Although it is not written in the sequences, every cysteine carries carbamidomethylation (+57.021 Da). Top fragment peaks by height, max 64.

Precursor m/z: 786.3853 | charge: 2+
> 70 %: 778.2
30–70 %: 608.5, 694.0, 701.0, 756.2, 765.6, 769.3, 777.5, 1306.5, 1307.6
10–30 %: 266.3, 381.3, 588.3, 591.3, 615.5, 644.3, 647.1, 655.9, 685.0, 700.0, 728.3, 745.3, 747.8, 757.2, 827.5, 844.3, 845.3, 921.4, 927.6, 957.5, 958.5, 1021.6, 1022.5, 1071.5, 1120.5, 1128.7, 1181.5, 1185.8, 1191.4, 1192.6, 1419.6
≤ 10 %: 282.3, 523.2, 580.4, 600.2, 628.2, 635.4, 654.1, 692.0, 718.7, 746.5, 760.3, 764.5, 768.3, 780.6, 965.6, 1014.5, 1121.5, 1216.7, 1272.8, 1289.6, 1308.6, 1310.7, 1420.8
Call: FNECGHVLYADIK[+6.0201] [0.99]
PTMs: a heavy SILAC label on K13 | Monoisotopic mass: 1570.7545 Da | Explained intensity: 43% | Cleavages seen: 11 of 12 | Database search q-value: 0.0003 | Source protein: Heterogeneous nuclear ribonucleoprotein M (Hnrnpm, Q9D0E1) | Organism: Mus musculus | Measured neutral mass: 1570.756 Da
What each peak is: b11 at 1306.5, precursor-H2O++ at 777.5, b11 iso1 at 1307.6, b5 at 608.5, b6-NH3 or y6 at 728.3, b8 at 957.5, y7 at 827.5, y9 at 1021.6, y2 at 266.3, b9 at 1120.5, y5 at 615.5, b7 at 844.3, b6 at 745.3, y11++ at 655.9, y10 at 1181.5, b12 at 1419.6, b8 iso1 at 958.5, b10 at 1191.4, b7 iso1 at 845.3, b5-NH3 at 591.3, y3 at 381.3, b11++ at 654.1, b12 iso1 at 1420.8, b6 iso1 at 746.5, b11-NH3 at 1289.6, b9 iso1 at 1121.5, y11 at 1310.7, a5 at 580.4, a4 at 523.2

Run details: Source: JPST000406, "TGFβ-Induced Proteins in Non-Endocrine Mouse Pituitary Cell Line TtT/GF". The origin of the sample is Mus musculus. The sample: strain: TtT/GF; material: cultured cells; silac mix: vehicle (light) and TGFβ (heavy); fraction: fraction 8. Enzyme used for proteolysis: trypsin. The data come from LTQ Orbitrap. MS2 resolution: low (0.5 m/z tolerance).